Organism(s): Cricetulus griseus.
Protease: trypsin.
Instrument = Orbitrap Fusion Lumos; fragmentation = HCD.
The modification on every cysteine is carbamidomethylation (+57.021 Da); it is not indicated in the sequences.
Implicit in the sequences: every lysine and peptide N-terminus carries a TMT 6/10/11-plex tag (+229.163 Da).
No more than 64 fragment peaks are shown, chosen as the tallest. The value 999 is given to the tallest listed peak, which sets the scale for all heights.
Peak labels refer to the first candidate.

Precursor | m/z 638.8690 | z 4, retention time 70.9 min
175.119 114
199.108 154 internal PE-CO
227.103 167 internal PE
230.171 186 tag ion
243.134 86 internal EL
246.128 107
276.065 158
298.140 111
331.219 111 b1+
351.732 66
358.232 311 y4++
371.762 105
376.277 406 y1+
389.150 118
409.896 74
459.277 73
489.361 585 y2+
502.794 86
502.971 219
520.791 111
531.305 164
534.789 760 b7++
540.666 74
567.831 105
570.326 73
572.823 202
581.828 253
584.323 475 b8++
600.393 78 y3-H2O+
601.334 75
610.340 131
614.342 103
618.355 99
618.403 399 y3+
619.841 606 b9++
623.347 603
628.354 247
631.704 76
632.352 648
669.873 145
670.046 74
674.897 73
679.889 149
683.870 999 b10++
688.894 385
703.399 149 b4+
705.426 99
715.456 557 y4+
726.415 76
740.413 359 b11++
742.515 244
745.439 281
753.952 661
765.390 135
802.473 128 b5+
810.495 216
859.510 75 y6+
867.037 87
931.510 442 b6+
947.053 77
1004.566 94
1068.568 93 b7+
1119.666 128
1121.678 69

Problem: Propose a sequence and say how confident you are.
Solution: TPFQVEHVAQLLTGSPELK
P(correct): 0.99

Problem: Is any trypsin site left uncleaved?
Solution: None present.

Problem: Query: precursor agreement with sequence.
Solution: The theoretical value, m/z 638.8677, yields a relative error of +2.1 ppm.

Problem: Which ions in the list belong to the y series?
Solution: y1, y2, y3, y4 and y6.